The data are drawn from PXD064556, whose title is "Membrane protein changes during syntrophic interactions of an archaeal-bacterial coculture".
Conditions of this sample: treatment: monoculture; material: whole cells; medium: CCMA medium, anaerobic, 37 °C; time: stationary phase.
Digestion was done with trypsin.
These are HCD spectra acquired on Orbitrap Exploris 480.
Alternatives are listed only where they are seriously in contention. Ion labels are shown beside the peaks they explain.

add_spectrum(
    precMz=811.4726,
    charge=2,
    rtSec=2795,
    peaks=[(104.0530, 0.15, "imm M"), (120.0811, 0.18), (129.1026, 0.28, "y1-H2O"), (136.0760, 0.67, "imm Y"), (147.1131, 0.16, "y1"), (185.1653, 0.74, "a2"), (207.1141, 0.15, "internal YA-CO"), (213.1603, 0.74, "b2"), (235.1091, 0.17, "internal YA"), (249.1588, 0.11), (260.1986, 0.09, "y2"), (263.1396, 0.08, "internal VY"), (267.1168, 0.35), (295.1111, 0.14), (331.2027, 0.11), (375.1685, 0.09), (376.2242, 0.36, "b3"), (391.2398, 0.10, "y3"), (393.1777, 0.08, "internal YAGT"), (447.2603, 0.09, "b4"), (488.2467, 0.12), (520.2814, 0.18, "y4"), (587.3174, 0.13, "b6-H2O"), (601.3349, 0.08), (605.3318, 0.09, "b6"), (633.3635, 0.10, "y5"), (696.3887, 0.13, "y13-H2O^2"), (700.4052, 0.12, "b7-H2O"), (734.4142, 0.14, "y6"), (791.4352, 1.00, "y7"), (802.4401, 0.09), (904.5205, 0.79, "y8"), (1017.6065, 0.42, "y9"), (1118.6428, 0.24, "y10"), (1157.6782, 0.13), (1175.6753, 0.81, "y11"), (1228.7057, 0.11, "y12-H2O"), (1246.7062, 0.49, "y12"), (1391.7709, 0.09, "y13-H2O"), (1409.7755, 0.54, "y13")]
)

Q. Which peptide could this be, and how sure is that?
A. IVYAGTLLGTIEMIK
Confidence: 0.99

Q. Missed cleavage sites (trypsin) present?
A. No missed sites.